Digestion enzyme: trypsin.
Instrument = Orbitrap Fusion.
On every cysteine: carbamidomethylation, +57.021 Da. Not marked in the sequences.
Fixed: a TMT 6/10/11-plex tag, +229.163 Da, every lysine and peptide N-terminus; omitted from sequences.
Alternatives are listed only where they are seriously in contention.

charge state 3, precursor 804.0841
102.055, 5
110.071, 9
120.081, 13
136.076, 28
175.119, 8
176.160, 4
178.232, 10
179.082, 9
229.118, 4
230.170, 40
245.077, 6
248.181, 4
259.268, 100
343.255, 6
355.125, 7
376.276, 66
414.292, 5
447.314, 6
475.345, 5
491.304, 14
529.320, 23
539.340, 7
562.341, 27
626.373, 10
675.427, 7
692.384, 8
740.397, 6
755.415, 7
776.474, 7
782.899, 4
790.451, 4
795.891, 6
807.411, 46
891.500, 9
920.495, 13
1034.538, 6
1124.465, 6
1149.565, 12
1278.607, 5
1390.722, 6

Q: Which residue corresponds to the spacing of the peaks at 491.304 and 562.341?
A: The observed gap, 71.037, agrees with the residue mass of alanine (A), 71.037.

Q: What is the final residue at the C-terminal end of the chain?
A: Lysine, written K.

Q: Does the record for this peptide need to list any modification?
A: The answer is no.

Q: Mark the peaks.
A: 376.276 (y1), 491.304 (y2), 562.341 (y3), 675.427 (y4), 776.474 (y5), 891.500 (y6), 343.255 (b1), 414.292 (b2), 529.320 (b3), 692.384 (b4), 807.411 (b5), 920.495 (b6), 1034.538 (b7), 1149.565 (b8), 1278.607 (b9), 229.118 (int(DI)), 245.077 (int(DE)), 102.055 (imm E), 136.076 (imm Y), 230.170 (cleaved tag)

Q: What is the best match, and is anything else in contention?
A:
* LADYDINDEQLDTIADK | 99%

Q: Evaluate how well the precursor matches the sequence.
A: The m/z should be 804.0845 in theory, so the error is -0.5 ppm.

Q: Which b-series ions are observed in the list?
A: b1, b2, b3, b4, b5, b6, b7, b8 and b9.